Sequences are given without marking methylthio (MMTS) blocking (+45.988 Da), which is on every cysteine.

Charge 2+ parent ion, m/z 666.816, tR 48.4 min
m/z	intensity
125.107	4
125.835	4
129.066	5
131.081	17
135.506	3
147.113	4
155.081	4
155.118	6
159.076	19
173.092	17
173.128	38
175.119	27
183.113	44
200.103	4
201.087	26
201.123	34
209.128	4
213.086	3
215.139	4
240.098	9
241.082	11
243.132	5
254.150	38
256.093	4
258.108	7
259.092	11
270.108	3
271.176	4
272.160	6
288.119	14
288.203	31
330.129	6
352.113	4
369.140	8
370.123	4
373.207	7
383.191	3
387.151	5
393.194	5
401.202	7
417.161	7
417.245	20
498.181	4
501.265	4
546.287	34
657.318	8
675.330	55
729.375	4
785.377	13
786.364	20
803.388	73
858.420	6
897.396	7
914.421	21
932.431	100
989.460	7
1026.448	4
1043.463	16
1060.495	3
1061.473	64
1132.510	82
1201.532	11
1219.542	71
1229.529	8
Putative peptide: LSAEEQEEELR, 0.99
PTMs: none | Formula: C54H89N15O24 | Theoretical neutral mass: 1331.6205 Da | Bonds covered: 10 of 10 | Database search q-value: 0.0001 | Organism: Marchantia polymorpha
Interpreted peaks: 131.08 -> internal-SA-CO | 159.08 -> internal-SA | 173.09 -> internal-AE-CO | 173.13 -> a2 | 175.12 -> y1 | 183.11 -> b2-H2O | 201.09 -> internal-AE | 201.12 -> b2 | 215.14 -> internal-EL-CO | 240.10 -> internal-EQ-H2O | 241.08 -> internal-EE-H2O | 243.13 -> internal-EL | 254.15 -> b3-H2O | 258.11 -> internal-EQ | 259.09 -> internal-EE | 270.11 -> internal-SAE-H2O | 271.18 -> y2-NH3 | 272.16 -> b3 | 288.12 -> internal-SAE | 288.20 -> y2 | 330.13 -> internal-AEE | 369.14 -> internal-EEQ-H2O | 383.19 -> b4-H2O | 387.15 -> internal-EEQ | 393.19 -> y6-H2O^2 | 401.20 -> b4 | 417.16 -> internal-SAEE | 417.25 -> y3 | 546.29 -> y4 | 657.32 -> y5-H2O | 675.33 -> y5 | 785.38 -> y6-H2O | 786.36 -> y6-NH3 | 803.39 -> y6 | 914.42 -> y7-H2O | 932.43 -> y7 | 1043.46 -> y8-H2O | 1061.47 -> y8 | 1132.51 -> y9 | 1201.53 -> y10-H2O | 1219.54 -> y10
Probable co-eluting peptide: DGTAMEVEAGPEK [z=2] - 147.11 -> y1 | 373.21 -> y3 | 501.27 -> y5 | 729.38 -> y7 | 858.42 -> y8 | 989.46 -> y9 | 1060.50 -> y10

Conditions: Species of origin: Marchantia polymorpha. Proteins were digested with trypsin. These are HCD spectra acquired on Orbitrap Exploris 480.